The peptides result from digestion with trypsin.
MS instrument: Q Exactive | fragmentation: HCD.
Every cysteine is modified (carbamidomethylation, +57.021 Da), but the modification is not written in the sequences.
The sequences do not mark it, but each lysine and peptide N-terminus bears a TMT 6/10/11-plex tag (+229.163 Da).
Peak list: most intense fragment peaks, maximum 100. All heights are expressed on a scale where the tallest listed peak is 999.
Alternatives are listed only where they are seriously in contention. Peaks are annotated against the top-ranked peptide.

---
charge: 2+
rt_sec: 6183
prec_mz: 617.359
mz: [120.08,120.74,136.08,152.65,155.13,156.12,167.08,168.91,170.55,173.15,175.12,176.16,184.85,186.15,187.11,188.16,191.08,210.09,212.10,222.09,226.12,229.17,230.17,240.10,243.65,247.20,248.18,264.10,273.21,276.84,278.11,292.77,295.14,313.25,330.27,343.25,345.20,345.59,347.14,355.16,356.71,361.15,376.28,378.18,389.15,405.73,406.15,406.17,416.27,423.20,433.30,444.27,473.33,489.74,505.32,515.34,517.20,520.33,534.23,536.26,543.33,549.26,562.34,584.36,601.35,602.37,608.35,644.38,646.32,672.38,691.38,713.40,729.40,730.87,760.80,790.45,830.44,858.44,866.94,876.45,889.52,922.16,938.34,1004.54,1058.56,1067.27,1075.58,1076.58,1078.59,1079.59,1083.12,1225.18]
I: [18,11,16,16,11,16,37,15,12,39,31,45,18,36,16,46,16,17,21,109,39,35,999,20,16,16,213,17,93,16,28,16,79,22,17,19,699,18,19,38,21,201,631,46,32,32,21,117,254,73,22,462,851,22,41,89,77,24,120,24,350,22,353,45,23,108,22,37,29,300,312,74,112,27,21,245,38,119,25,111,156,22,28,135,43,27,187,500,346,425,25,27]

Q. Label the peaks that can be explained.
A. 376.28 = y1, 505.32 = y2, 562.34 = y3, 691.38 = y4, 790.45 = y5, 889.52 = y6, 345.20 = b1, 444.27 = b2, 543.33 = b3, 672.38 = b4, 729.40 = b5, 858.44 = b6, 416.27 = a2, 515.34 = a3, 644.38 = a4, 830.44 = a6, 608.35 = prec-H2O++, 230.17 = cleaved tag

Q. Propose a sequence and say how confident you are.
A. DVVEGEK
Confidence: firm
Could also be: none found

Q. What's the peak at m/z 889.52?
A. What appears at m/z 889.52 is y6, namely the last 6 residues (VVEGEK), charge 1+.

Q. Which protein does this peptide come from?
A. Y-box-binding protein 1 (YBX1, P67809), residues 112 to 118; the same sequence is also encoded elsewhere (other genes: 2).

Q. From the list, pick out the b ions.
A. b1, b2, b3, b4, b5 and b6.